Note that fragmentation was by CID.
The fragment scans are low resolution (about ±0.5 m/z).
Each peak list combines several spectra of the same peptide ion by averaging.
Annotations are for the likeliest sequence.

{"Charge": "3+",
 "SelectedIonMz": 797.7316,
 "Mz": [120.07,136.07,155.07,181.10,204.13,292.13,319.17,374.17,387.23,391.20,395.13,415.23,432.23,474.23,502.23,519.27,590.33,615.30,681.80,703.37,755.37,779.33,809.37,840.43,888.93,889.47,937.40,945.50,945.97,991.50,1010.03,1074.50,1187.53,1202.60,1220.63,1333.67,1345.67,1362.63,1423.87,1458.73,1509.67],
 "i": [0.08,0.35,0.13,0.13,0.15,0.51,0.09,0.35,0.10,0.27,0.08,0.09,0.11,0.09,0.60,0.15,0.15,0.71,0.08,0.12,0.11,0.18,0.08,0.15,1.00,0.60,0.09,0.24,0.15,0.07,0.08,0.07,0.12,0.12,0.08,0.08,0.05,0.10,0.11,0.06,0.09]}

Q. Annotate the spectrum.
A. 120.07 -> Imm-F; 136.07 -> Imm-Y; 204.13 -> y(2); 319.17 -> y(3); 374.17 -> b(3); 415.23 -> y(4)-NH3; 432.23 -> y(4); 474.23 -> a(4); 502.23 -> b(4); 519.27 -> y(5); 590.33 -> y(6); 615.30 -> b(5); 681.80 -> y(12)++; 703.37 -> y(7); 755.37 -> y(13)++; 840.43 -> y(8); 888.93 -> y(16)++; 937.40 -> b(16)++; 945.50 -> y(17)++; 1202.60 -> y(11); 1345.67 -> y(12)-NH3; 1362.63 -> y(12); 1509.67 -> y(13)

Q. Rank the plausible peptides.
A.
  Q[-17.0265]VYQLPGLFC[+57.0215]YAQHIASIDGK | 0.99